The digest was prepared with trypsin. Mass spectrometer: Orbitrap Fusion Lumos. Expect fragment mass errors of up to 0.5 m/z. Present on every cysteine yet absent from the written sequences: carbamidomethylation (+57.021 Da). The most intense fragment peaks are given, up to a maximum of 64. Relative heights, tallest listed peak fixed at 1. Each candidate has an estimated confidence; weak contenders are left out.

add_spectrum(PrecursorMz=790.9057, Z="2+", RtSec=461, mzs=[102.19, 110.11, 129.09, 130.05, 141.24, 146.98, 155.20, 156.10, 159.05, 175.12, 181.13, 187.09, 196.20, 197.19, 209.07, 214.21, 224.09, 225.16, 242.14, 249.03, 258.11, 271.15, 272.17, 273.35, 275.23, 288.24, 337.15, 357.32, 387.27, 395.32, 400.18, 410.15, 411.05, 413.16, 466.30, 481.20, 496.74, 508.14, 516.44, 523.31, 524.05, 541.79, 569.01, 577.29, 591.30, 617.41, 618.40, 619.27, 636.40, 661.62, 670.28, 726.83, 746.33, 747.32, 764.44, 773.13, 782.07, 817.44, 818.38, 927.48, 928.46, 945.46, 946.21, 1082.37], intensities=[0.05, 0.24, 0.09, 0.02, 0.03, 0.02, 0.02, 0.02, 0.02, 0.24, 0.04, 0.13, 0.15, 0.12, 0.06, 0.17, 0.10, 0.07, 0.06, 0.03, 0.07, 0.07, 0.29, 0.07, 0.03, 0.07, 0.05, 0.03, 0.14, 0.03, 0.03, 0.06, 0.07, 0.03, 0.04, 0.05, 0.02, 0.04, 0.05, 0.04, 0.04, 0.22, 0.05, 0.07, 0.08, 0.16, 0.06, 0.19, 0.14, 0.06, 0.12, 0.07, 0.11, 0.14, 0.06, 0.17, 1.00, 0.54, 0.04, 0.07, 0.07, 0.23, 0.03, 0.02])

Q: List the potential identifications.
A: QLDAAHKELDEVGR
Estimated probability: 99%

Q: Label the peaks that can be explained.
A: y1 +R = 175.12, y7 = 817.44, y8 +K = 945.46, y9^2 +H = 541.79, y10^2 +A = 577.29, b2 +QL = 242.14, b3 +D = 357.32, b6 +AAH = 636.40, b7 +K = 764.44, y8-H2O = 927.48, b2-H2O = 224.09, b4-H2O = 410.15, b5-H2O = 481.20, b6-NH3 = 619.27, b7-H2O = 746.33, b7-NH3 = 747.32, a2 or y2-H2O = 214.21, y6-H2O or y12^2 = 670.28, p-H2O^2 = 782.07, imm(H) = 110.11, y7 isotope = 818.38

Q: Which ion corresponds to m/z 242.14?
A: m/z 242.14 represents b2, namely the first 2 residues (QL), charge 1+.

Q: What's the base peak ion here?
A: m/z 782.07 is identified as p-H2O^2, representing the whole peptide after loss of water.

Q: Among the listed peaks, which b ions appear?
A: b2, b3, b6 and b7.

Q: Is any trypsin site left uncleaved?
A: 1 (after K7).